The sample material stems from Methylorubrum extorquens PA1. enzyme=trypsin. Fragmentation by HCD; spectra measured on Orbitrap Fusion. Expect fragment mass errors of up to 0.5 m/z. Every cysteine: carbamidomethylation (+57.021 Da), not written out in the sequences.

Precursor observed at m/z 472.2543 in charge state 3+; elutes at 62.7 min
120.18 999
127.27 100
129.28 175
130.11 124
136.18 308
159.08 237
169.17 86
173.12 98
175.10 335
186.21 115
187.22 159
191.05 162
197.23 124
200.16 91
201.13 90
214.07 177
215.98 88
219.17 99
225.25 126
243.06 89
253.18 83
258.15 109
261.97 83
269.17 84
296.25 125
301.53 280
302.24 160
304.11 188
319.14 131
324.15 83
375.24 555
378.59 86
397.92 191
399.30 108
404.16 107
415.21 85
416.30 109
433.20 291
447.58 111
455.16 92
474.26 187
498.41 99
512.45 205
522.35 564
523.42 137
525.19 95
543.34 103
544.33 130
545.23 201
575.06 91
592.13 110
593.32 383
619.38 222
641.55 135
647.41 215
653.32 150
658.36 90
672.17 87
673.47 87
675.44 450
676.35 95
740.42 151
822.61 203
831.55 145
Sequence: LRELYFAFAER (0.99)
Modified residues: none | Intensity explained: 41% | Bonds covered: 7 of 10 | Precursor neutral mass: 1413.741 Da | Residues the ladder does not order: L1-E3, L4-Y5
Peak labels:
120.18  immonium F
136.18  immonium Y
175.10  y(1)
200.16  b(3)^2
253.18  b(2)-NH3
304.11  y(2)
375.24  y(3)
399.30  b(3)
447.58  b(7)^2
522.35  y(4)
523.42  y(4) M+1
593.32  y(5)
675.44  b(5)
676.35  b(5) M+1
740.42  y(6)